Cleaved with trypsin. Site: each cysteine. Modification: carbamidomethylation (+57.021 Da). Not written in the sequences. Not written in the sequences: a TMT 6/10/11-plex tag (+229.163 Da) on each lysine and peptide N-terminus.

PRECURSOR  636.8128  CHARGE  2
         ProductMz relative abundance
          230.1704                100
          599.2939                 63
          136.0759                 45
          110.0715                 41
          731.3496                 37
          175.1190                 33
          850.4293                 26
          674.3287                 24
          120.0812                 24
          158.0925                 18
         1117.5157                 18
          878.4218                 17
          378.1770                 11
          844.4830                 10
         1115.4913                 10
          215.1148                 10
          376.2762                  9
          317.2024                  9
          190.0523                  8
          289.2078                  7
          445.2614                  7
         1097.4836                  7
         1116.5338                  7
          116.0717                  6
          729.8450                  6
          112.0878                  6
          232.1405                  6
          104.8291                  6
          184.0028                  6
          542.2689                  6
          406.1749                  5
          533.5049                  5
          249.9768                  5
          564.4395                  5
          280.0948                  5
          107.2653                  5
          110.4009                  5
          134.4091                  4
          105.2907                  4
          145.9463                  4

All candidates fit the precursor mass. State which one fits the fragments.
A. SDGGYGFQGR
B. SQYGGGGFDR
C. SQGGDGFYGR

Which one? C, SQGGDGFYGR.

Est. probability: 99%
Assigned peaks: 112.0878 immonium R-NH3 | 120.0812 immonium F | 136.0759 immonium Y | 158.0925 y1-NH3 | 175.1190 y1 | 215.1148 y2-NH3 | 230.1704 intact tag | 232.1405 y2 | 289.2078 a1 | 317.2024 b1 | 378.1770 y3-NH3 | 406.1749 y8-NH3(2+) | 445.2614 b2 | 542.2689 y4 | 599.2939 y5 | 674.3287 b5 | 731.3496 b6 | 850.4293 a7 | 878.4218 b7